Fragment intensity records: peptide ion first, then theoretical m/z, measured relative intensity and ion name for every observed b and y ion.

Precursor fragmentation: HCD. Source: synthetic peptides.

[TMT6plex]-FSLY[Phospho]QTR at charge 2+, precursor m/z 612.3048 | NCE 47
175.12 | 100 <y1>
276.17 | 24 <y2>
377.24 | 47 <b1>
404.23 | 10 <y3>
464.27 | 98 <b2>
577.35 | 68 <b3>
647.25 | 8 <y4>
760.34 | 4 <y5>
820.38 | 10 <b4>
847.37 | 10 <y6>

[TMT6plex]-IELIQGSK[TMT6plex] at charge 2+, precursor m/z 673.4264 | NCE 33
343.25 | 63 <b1>
376.28 | 27 <y1>
463.31 | 18 <y2>
472.30 | 100 <b2>
520.33 | 71 <y3>
585.38 | 84 <b3>
648.39 | 79 <y4>
698.46 | 62 <b4>
761.47 | 45 <y5>
826.52 | 26 <b5>
874.56 | 28 <y6>
883.55 | 8 <b6>
970.58 | 5 <b7>
1003.60 | 34 <y7>

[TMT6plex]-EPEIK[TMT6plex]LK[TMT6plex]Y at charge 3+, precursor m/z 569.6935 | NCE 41
359.21 | 96 <b1>
456.27 | 5 <b2>
505.34 | 8 <y4^2+>
528.33 | 14 <b5^2+>
539.34 | 36 <y2>
561.89 | 18 <y5^2+>
584.87 | 10 <b6^2+>
585.31 | 34 <b3>
626.41 | 5 <y6^2+>
652.42 | 38 <y3>
674.93 | 100 <y7^2+>
698.39 | 15 <b4>
1009.68 | 10 <y4>
1122.77 | 3 <y5>
1348.86 | 3 <y7>

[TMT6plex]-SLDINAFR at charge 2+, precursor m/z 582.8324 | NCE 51
175.12 | 36 <y1>
317.20 | 20 <b1>
322.19 | 4 <y2>
393.22 | 4 <y3>
430.29 | 12 <b2>
507.27 | 3 <y4>
545.31 | 100 <b3>
620.35 | 13 <y5>
658.40 | 10 <b4>
735.38 | 1 <y6>
772.44 | 7 <b5>

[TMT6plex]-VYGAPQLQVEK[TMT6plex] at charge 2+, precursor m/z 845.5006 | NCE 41
329.24 | 93 <b1>
376.28 | 54 <y1>
487.30 | 6 <y6^2+>
492.30 | 50 <b2>
505.32 | 41 <y2>
549.32 | 100 <b3>
604.39 | 30 <y3>
620.36 | 79 <b4>
717.41 | 4 <b5>
732.45 | 19 <y4>
958.56 | 9 <b7>
973.59 | 3 <y6>
1070.64 | 21 <y7>
1086.61 | 8 <b8>
1141.68 | 2 <y8>
1185.68 | 1 <b9>
1198.70 | 2 <y9>
1361.76 | 4 <y10>

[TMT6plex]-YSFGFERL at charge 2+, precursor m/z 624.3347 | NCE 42
132.10 | 11 <y1>
288.20 | 34 <y2>
393.23 | 36 <b1>
417.25 | 4 <y3>
480.27 | 43 <b2>
558.79 | 14 <b7^2+>
621.34 | 9 <y5>
627.33 | 24 <b3>
684.36 | 100 <b4>
768.40 | 21 <y6>
831.42 | 35 <b5>
855.44 | 21 <y7>
960.47 | 28 <b6>

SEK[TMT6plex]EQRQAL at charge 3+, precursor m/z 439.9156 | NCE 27
132.10 | 21 <y1>
203.14 | 9 <y2>
217.08 | 37 <b2>
287.67 | 20 <b3^2+>
352.19 | 7 <b4^2+>
416.22 | 7 <b5^2+>
487.30 | 34 <y4>
494.27 | 20 <b6^2+>
551.33 | 100 <y7^2+>
558.30 | 46 <b7^2+>
574.34 | 19 <b3>
593.82 | 69 <b8^2+>
615.36 | 31 <y5>
615.85 | 10 <y8^2+>
703.38 | 7 <b4>
744.40 | 25 <y6>

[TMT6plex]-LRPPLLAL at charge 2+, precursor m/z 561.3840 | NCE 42
132.10 | 55 <y1>
203.14 | 57 <y2>
343.25 | 21 <b1>
347.23 | 31 <b4^2+>
403.78 | 88 <b5^2+>
460.32 | 100 <b6^2+>
495.84 | 36 <b7^2+>
499.36 | 31 <b2>
526.36 | 7 <y5>
623.41 | 57 <y6>
693.46 | 2 <b4>
806.54 | 38 <b5>
919.63 | 17 <b6>
990.67 | 5 <b7>

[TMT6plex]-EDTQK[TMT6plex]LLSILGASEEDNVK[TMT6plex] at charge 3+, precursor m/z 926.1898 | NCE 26
359.21 | 7 <b1>
376.28 | 43 <y1>
474.24 | 27 <b2>
475.34 | 13 <y2>
530.81 | 23 <b5^2+>
587.35 | 40 <b6^2+>
589.39 | 40 <y3>
643.89 | 57 <b7^2+>
687.41 | 100 <b8^2+>
703.35 | 7 <b4>
704.41 | 17 <y4>
743.95 | 60 <b9^2+>
800.49 | 57 <b10^2+>
829.00 | 37 <b11^2+>
833.46 | 20 <y5>
864.52 | 27 <b12^2+>
908.04 | 10 <b13^2+>
962.50 | 13 <y6>
972.56 | 10 <b14^2+>
1037.08 | 7 <b15^2+>
1037.61 | 7 <y15^2+>
1049.53 | 30 <y7>
1060.60 | 3 <b5>
1094.59 | 20 <b16^2+>
1120.57 | 13 <y8>
1151.61 | 13 <b17^2+>
1152.16 | 17 <y17^2+>
1173.69 | 7 <b6>
1177.59 | 57 <y9>
1201.15 | 10 <b18^2+>
1209.68 | 3 <y18^2+>
1286.77 | 7 <b7>
1290.67 | 33 <y10>
1373.80 | 7 <b8>
1403.76 | 7 <y11>
1486.89 | 3 <b9>
1490.79 | 13 <y12>
1599.97 | 3 <b10>
1603.87 | 7 <y13>

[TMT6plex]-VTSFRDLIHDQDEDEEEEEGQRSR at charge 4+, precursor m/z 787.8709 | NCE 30
175.12 | 26 <y1>
262.15 | 16 <y2>
302.17 | 60 <y5^2+>
329.24 | 14 <b1>
366.69 | 43 <y6^2+>
410.75 | 11 <b5^2+>
431.21 | 31 <y7^2+>
468.26 | 50 <b6^2+>
495.73 | 40 <y8^2+>
524.80 | 11 <b7^2+>
552.96 | 15 <b12^3+>
560.25 | 17 <y9^2+>
581.35 | 25 <b8^2+>
603.33 | 14 <y5>
624.78 | 88 <y10^2+>
634.31 | 26 <b14^3+>
649.87 | 35 <b9^2+>
663.27 | 16 <y16^3+>
677.33 | 18 <b15^3+>
682.29 | 14 <y11^2+>
707.39 | 100 <b10^2+>
732.37 | 10 <y6>
746.81 | 51 <y12^2+>
763.36 | 14 <b17^3+>
771.42 | 13 <b11^2+>
804.32 | 11 <y13^2+>
828.93 | 52 <b12^2+>
868.35 | 52 <y14^2+>
925.87 | 26 <y15^2+>
940.75 | 25 <y23^3+>
950.97 | 58 <b14^2+>
992.12 | 16 <b23^3+>
994.40 | 26 <y16^2+>
1015.49 | 24 <b15^2+>
1080.01 | 19 <b16^2+>
1107.48 | 16 <y18^2+>
1144.53 | 14 <b17^2+>
1161.68 | 12 <b8>
1164.99 | 15 <y19^2+>
1209.05 | 11 <b18^2+>

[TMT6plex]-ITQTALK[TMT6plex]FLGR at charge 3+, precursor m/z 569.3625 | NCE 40
175.12 | 66 <y1>
232.14 | 19 <y2>
343.25 | 61 <b1>
345.22 | 12 <y3>
425.28 | 9 <y5^2+>
444.30 | 20 <b2>
481.82 | 11 <y6^2+>
492.29 | 21 <y4>
517.34 | 13 <y7^2+>
567.86 | 22 <y8^2+>
572.36 | 29 <b3>
607.90 | 97 <b7^2+>
631.89 | 17 <y9^2+>
673.41 | 24 <b4>
681.43 | 44 <b8^2+>
682.42 | 100 <y10^2+>
737.97 | 20 <b9^2+>
744.45 | 26 <b5>
766.48 | 45 <b10^2+>
849.55 | 8 <y5>
857.53 | 9 <b6>
962.63 | 5 <y6>
1033.67 | 7 <y7>
1134.72 | 8 <y8>
1363.83 | 3 <y10>